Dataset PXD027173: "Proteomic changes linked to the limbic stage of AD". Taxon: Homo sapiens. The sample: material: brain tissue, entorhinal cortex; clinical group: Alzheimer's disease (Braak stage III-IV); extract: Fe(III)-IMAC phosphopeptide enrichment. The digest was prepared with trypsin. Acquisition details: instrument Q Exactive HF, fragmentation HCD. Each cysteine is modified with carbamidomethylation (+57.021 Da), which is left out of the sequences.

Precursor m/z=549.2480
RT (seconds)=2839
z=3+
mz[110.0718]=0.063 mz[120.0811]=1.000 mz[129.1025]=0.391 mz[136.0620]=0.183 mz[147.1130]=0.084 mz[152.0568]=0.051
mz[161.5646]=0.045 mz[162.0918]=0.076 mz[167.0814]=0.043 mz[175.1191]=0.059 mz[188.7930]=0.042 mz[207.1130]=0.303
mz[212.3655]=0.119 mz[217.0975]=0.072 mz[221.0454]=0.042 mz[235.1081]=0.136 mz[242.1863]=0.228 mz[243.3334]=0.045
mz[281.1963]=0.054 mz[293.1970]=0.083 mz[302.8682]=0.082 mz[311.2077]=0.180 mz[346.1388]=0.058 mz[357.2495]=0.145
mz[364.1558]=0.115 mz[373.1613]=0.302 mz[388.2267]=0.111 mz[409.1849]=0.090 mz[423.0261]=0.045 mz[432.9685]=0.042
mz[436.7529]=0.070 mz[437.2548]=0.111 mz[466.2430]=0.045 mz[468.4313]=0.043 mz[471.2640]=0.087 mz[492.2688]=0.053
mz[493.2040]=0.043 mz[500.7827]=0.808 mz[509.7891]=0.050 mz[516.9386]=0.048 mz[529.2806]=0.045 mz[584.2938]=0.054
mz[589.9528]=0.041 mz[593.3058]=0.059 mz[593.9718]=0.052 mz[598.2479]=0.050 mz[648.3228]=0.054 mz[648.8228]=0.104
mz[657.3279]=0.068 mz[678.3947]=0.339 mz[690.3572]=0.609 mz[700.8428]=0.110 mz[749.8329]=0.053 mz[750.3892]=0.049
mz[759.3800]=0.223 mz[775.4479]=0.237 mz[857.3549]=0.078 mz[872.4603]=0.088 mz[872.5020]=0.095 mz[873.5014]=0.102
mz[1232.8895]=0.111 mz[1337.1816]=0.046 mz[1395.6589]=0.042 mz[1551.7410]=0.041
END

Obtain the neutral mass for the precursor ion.
A neutral mass of 1644.722 Da follows from (m/z − 1.00728) × 3.

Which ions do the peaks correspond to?
147.1130 y1 | 357.2495 y3 | 678.3947 y6 | 775.4479 y7 | 388.2267 y7^2 | 872.5020 y8 | 436.7529 y8^2 | 749.8329 y13^2 | 235.1081 b2 | 129.1025 y1-18 | 242.1863 y2-18 | 471.2640 y9-98^2 | 657.3279 y12-98^2 | 700.8428 y13-98^2 | 217.0975 b2-18 | 346.1388 b3-18 | 207.1130 a2 | 110.0718 imm(H) | 120.0811 imm(F) | 873.5014 y8 isotope

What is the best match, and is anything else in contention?
FSEQDS[Phospho]PPPSHPLK (0.99)

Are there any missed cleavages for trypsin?
The peptide contains none.

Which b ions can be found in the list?
b2.